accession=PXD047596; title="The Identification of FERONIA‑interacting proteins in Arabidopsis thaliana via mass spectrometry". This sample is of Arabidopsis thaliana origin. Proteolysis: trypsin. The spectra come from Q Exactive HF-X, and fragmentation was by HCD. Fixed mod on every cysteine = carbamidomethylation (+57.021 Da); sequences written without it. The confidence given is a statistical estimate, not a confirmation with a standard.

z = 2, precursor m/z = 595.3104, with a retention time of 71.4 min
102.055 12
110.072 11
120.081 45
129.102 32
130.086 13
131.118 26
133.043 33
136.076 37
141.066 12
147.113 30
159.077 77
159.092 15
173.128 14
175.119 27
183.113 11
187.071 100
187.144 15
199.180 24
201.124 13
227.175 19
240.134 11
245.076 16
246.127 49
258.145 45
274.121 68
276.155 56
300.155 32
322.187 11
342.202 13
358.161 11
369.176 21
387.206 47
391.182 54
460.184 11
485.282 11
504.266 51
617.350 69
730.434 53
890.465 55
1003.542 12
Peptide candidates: {"DALCILLDEK": "99%"}
Modifications: only the fixed ones | Elemental formula: C51H88N12O18S | Calculated mass: 1188.6060 Da | Error: +0.2 ppm | Explained intensity: 78% | Cleavages seen: 8 of 9 | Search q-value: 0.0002 | Order not fixed by the main ion series: D1-A2
Peak identities: 147.113 y1+, 276.155 y2+, 391.182 y3+, 504.266 y4+, 617.350 y5+, 730.434 y6+, 890.465 y7+, 1003.542 y8+, 187.071 b2+, 300.155 b3+, 460.184 b4+, 129.102 y1-H2O+, 130.086 y1-NH3+, 258.145 y2-H2O+, 159.077 a2+, 199.180 IL-CO internal, 227.175 IL internal, 245.076 DE internal, 246.127 LC-CO internal, 274.121 LC internal, 342.202 LLD internal, 358.161 LDE internal, 387.206 LCI internal, 102.055 imm E, 133.043 imm C(cam)